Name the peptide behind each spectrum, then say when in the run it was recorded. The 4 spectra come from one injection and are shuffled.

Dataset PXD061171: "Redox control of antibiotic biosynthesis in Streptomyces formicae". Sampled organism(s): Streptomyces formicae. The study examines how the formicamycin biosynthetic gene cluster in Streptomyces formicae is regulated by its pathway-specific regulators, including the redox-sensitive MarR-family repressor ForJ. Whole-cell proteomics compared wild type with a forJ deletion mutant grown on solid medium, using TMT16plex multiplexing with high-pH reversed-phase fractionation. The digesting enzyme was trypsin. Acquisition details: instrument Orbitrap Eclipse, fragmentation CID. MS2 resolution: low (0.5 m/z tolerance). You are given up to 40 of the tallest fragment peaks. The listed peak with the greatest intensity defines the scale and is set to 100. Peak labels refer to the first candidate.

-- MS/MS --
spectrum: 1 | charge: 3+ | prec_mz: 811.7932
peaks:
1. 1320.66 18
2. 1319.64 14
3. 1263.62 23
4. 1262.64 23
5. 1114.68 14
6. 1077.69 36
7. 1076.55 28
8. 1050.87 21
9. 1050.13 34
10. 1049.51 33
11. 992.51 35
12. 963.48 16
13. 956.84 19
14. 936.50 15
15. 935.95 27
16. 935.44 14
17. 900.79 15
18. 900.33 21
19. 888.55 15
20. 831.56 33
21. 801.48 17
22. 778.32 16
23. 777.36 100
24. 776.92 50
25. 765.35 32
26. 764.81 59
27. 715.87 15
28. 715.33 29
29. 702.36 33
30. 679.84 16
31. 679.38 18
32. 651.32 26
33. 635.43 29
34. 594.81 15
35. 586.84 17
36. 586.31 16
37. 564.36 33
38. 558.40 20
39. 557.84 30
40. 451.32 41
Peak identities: 451.32 -> y1 +K[TMTpro] | 564.36 -> y2 +I | 635.43 -> y3 +A | 831.56 -> y5 +PV | 888.55 -> y6 +G | 1114.68 -> y8 +PE | 557.84 -> y8 2+ | 586.84 -> y9 2+ +G | 679.38 -> y11 2+ +GE | 777.36 -> b6 | 963.48 -> b7 +W | 1076.55 -> b8 +L | 1262.64 -> b10 +GE | 1319.64 -> b11 +G | 900.33 -> b16 2+ | 935.95 -> b17 2+ +A | 992.51 -> b18 2+ +I | 651.32 -> y10 2+ or b11-H2O 2+ | 778.32 -> b6 isotope
Call: [TMTpro]-GSAGTVWLGEGPEGPVAIK[TMTpro] (confident)
Elution time: 83.3 minutes

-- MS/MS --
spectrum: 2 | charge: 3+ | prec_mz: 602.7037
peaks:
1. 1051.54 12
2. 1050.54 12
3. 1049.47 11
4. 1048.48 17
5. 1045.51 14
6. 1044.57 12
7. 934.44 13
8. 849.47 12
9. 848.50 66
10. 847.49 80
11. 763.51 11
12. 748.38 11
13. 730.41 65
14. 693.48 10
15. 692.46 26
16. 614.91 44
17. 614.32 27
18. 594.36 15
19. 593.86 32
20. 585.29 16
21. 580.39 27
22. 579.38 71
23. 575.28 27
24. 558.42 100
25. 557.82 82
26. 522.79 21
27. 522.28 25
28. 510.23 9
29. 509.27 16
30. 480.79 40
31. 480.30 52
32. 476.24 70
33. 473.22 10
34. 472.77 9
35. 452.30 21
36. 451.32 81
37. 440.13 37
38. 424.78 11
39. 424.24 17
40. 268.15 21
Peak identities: 451.32 -> y1 +K[TMTpro] | 579.38 -> y2 +Q | 692.46 -> y3 +L | 763.51 -> y4 +A | 480.30 -> y6 2+ +PV | 594.36 -> y8 2+ +EV | 748.38 -> b5 | 847.49 -> b6 +V | 424.24 -> b6 2+ | 473.22 -> b7 2+ +P | 522.28 -> b8 2+ +V | 557.82 -> b9 2+ +A | 614.32 -> b10 2+ +L | 730.41 -> b5-H2O | 452.30 -> y1 isotope | 580.39 -> y2 isotope | 693.48 -> y3 isotope
Call: [TMTpro]-GSAVEVPVALQK[TMTpro] (confident)
Elution time: 72.5 minutes

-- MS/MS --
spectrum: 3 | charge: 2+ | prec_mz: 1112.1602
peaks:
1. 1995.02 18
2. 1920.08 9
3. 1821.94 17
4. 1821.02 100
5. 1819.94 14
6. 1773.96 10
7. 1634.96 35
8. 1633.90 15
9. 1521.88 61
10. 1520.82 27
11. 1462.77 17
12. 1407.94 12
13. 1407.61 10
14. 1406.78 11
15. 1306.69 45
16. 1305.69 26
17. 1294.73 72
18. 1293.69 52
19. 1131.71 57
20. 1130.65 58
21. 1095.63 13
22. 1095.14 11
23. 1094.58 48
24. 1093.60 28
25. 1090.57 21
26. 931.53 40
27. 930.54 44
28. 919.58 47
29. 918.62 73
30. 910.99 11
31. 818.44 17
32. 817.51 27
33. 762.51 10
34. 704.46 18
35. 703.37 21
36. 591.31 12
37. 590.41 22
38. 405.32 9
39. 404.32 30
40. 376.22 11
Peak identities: 762.51 -> y4 | 918.62 -> y5 +R | 1130.65 -> y7 +PD | 1293.69 -> y8 +Y | 1406.78 -> y9 +I | 1520.82 -> y10 +N | 1633.90 -> y11 +I | 1819.94 -> y12 +W | 910.99 -> y12 2+ | 404.32 -> b1 +[TMTpro]-V | 590.41 -> b2 +W | 703.37 -> b3 +I | 817.51 -> b4 +N | 930.54 -> b5 +I | 1093.60 -> b6 +Y | 1305.69 -> b8 +PD | 376.22 -> a1 | 405.32 -> b1 isotope | 818.44 -> b4 isotope | 919.58 -> y5 isotope | 1407.61 -> y9 isotope
Call: [TMTpro]-VWINIYPDRPLTK[TMTpro] (confident)
Elution time: 83.9 minutes

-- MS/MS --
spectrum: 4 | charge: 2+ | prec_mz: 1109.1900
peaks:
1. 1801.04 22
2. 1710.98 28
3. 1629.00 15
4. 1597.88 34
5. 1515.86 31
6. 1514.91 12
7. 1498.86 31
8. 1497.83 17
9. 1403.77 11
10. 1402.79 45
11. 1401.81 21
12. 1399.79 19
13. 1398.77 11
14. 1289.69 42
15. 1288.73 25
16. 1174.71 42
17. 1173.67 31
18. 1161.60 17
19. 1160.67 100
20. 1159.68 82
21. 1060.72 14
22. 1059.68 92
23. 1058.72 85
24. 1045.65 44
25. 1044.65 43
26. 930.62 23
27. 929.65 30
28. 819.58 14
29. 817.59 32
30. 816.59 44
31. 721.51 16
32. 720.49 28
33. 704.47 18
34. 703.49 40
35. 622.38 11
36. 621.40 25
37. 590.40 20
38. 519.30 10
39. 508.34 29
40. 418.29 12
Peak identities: 508.34 -> y2 +GK[TMTpro] | 621.40 -> y3 +L | 720.49 -> y4 +V | 819.58 -> y5 +V | 1058.72 -> y8 +PAA | 1173.67 -> y9 +D | 1288.73 -> y10 +D | 1401.81 -> y11 +L | 1514.91 -> y12 +L | 418.29 -> b1 +[TMTpro]-L | 519.30 -> b2 +T | 590.40 -> b3 +A | 703.49 -> b4 +L | 816.59 -> b5 +L | 929.65 -> b6 +L | 1044.65 -> b7 +D | 1159.68 -> b8 +D | 1398.77 -> b11 +PAA | 1497.83 -> b12 +V | 622.38 -> y3 isotope | 704.47 -> b4 isotope | 721.51 -> y4 isotope | 930.62 -> b6 isotope
Call: [TMTpro]-LTALLLDDPAAVVLGK[TMTpro] (confident)
Elution time: 110.1 minutes